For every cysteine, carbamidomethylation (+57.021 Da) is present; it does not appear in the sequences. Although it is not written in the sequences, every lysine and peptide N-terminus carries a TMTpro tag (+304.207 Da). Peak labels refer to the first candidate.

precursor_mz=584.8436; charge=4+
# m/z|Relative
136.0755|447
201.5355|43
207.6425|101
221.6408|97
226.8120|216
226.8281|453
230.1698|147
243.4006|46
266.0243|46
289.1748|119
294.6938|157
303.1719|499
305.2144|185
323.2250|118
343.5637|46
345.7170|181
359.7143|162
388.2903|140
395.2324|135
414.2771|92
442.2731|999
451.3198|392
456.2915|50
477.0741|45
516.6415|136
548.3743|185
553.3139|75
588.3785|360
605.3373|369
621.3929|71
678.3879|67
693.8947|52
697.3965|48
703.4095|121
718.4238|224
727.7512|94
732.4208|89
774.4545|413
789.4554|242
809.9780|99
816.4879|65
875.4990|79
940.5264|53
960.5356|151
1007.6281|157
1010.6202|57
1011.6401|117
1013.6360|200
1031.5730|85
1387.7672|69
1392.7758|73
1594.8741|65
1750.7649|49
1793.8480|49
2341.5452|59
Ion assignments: 136.0755 imm. Y; 221.6408 b(1)²⁺; 294.6938 y(2)²⁺; 303.1719 b(2)²⁺; 305.2144 intact tag; 359.7143 b(3)²⁺; 395.2324 b(4)²⁺; 414.2771 a(1); 442.2731 b(1); 451.3198 y(1); 516.6415 y(8)³⁺; 588.3785 y(2); 605.3373 b(2); 703.4095 y(3); 718.4238 b(3); 732.4208 internal PSDK; 774.4545 y(8)²⁺; 789.4554 b(4); 809.9780 y(9)²⁺; 816.4879 y(4); 960.5356 internal PSDKLD
Assignment: HYLAPSDKLDHK - almost certain
PTMs: only the fixed ones | Calculated mass: 2335.3470 Da | Precursor error: -0.7 ppm | Cleavages seen: 8 of 11 | Order not shown by the fragments: P5-K8

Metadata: Digest: trypsin. Data were collected on Orbitrap Fusion Lumos.